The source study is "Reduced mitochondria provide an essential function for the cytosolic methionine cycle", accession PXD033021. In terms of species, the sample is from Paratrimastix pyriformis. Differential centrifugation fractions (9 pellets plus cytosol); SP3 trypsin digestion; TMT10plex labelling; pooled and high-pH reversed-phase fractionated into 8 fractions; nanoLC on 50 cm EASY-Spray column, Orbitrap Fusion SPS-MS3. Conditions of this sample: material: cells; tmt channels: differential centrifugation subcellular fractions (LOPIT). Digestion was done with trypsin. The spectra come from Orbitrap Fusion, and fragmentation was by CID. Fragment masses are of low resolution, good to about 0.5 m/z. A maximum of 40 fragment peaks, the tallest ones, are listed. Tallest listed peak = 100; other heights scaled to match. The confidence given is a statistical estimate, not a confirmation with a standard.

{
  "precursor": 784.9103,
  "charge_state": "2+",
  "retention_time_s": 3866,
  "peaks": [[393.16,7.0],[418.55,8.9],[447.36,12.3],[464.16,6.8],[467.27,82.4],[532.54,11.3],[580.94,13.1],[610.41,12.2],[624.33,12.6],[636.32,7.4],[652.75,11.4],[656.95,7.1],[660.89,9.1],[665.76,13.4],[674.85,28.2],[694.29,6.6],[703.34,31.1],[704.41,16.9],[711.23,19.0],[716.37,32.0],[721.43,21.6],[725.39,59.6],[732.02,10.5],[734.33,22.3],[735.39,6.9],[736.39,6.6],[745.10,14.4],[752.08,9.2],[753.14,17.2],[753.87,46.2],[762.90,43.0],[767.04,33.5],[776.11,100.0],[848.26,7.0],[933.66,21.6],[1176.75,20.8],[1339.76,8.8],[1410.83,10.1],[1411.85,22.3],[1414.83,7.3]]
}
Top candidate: (+229.16)-YATRPDLNSTTT (prob. 0.99)
Elemental formula: C64[13C]4H110N17[15N]O24; Calculated mass: 1567.8045 Da; Share of listed intensity explained: 48%; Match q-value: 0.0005; Protein match: Oxysterol-binding protein-related protein 8 (PAPYR_5827, A0ABQ8UJ28); Protein positions: 163-174; Stretches of unproven order: T3-R4, P5-D6, L7-N8, S9-T11
Matched peaks:
* 393.16 = b1
* 464.16 = b2
* 467.27 = b6^2
* 580.94 = b8^2
* 636.32 = y6
* 703.34 = b4-H2O
* 721.43 = b4
* 725.39 = b11^2
* 734.33 = y7-NH3
* 735.39 = y7-NH3 13C
* 776.11 = precursor-H2O^2
* 933.66 = b6
* 1176.75 = y11